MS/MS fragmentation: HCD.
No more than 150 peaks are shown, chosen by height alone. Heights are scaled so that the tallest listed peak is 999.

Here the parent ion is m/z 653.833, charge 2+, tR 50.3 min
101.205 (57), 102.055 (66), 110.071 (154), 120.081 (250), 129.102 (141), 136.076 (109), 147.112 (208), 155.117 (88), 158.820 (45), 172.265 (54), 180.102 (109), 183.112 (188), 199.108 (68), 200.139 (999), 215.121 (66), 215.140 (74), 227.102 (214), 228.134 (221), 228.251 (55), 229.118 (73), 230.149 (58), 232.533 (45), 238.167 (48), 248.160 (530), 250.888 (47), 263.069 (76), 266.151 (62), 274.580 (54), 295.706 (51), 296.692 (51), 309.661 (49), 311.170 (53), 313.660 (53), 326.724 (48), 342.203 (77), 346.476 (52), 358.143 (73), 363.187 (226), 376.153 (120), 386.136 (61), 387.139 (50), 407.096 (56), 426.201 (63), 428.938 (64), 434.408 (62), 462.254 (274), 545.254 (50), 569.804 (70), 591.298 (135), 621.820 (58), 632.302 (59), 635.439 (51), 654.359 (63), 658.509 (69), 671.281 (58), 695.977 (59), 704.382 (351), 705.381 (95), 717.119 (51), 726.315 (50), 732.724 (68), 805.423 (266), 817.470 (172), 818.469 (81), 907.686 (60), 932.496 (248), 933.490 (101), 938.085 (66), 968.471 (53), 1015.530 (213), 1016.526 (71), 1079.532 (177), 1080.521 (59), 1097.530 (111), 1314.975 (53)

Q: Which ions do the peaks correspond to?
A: 147.112 [y1], 248.160 [y2], 363.187 [y3], 462.254 [y4], 591.298 [y5], 704.382 [y6], 817.470 [y7], 932.496 [y8], 1079.532 [y9], 228.134 [b2], 129.102 [y1-H2O], 230.149 [y2-H2O], 1015.530 [y9-CH4SO], 311.170 [b3-CH4SO], 358.143 [b3-NH3], 426.201 [b4-CH4SO], 200.139 [a2], 229.118 [internal DI], 263.069 [internal M[+15.9949]D], 342.203 [internal DIL], 376.153 [internal LM[+15.9949]D], 102.055 [imm(E)], 705.381 [y6 isotope], 818.469 [y7 isotope], 1016.526 [y9-CH4SO isotope]

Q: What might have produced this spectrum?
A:
* NLM[+15.9949]DILEVDTK (99%)

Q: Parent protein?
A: Delta(24)-sterol reductase (DHCR24, Q15392), residues 117 to 127.

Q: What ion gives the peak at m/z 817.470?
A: m/z 817.470 is assigned as y7, that is, the last 7 residues (ILEVDTK), charge 1+.

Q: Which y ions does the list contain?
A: y1, y2, y3, y4, y5, y6, y7, y8 and y9.